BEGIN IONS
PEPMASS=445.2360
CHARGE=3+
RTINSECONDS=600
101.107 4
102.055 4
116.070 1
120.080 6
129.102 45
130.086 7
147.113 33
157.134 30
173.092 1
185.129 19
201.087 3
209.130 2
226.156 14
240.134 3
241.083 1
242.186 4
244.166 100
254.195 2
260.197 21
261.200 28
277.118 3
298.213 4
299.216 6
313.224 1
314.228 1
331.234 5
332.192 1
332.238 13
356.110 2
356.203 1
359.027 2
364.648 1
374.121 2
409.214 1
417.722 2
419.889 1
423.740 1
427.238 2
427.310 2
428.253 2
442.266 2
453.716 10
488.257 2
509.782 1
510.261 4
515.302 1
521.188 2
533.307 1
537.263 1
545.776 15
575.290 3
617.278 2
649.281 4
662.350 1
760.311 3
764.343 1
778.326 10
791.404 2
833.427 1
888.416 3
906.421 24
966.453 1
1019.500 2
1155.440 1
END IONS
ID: ALKEKFEEDPK, 90%
Modified residues: none
Chemical formula: C60H96N14O20
Precursor mass error: -4.8 ppm
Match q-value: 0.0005
Protein: Methyl-coenzyme M reductase subunit alpha (mcrA, Q6LWZ5)
Location: 11-21
Neutral mass: 1332.686 Da
Interpreted peaks:
101.107	imm K
102.055	imm E
120.080	imm F
129.102	y1-H2O
130.086	y1-NH3
147.113	y1
157.134	a2
185.129	b2
226.156	y2-H2O
242.186	int LK
244.166	y2
277.118	int FE
313.224	b3
356.110	int EED-H2O
374.121	int EED
423.740	b7++
442.266	b4
488.257	b8++
521.188	int FEED
533.307	int KEKF
537.263	b9-NH3++
545.776	b9++
575.290	y9++
617.278	y5
764.343	y6

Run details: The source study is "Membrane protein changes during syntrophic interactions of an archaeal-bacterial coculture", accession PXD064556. Organisms in this study: Nitratidesulfovibrio vulgaris str. Hildenborough and Methanococcus maripaludis S2. Sample conditions: treatment: monoculture; material: whole cells; medium: CCMA medium, anaerobic, 37 °C; time: stationary phase. Proteolytic enzyme: trypsin. For these measurements the instrument was Orbitrap Exploris 480 and fragmentation was done by HCD.